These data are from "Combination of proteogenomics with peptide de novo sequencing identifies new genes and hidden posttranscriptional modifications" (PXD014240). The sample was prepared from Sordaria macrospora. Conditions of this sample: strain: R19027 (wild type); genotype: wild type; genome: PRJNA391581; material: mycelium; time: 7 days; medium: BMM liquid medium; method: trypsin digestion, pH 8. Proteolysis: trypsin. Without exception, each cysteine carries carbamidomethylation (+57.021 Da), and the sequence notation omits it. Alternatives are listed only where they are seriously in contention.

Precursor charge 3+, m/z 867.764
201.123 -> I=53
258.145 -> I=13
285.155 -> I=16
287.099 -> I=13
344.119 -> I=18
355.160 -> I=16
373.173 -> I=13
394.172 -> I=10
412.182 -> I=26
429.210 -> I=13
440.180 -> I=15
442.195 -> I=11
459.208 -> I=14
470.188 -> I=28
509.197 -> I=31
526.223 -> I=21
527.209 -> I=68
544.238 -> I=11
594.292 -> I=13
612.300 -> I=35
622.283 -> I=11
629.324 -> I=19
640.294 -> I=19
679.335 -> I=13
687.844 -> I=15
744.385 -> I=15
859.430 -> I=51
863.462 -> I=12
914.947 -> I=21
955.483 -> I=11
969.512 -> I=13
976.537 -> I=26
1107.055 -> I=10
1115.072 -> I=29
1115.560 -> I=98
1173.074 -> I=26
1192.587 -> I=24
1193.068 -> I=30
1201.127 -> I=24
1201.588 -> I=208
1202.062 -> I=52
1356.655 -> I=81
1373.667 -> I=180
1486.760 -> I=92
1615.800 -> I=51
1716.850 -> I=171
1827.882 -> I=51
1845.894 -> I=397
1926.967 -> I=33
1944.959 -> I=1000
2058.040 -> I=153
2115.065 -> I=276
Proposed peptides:
#1 SLGDNGIVETEIPMAQFFTGYRR (0.99)
Calculated mass: 2600.2693 Da; Share of listed intensity explained: 76%; Bonds covered: 11 of 22; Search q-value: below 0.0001; Protein: xanthine dehydrogenase (SMACR_04084, A0A8S8ZLZ7); Organism: Sordaria macrospora
Fragment matches: {"y16": 1944.959, "y15": 1845.894, "y18": 2115.065, "y11": 1373.667, "y14": 1716.850, "y17": 2058.040, "y12": 1486.760, "y11-17": 1356.655, "b6-17": 527.209, "b2": 201.123, "y15-18": 1827.882, "y13": 1615.800, "y16-18": 1926.967, "b5-17": 470.188, "b6-18": 526.223, "b7-17": 640.294, "GDNG internal": 344.119, "NGI internal": 285.155, "b4-18": 355.160, "VETE internal": 459.208, "GDN internal": 287.099, "b3": 258.145, "b4": 373.173, "b6": 544.238}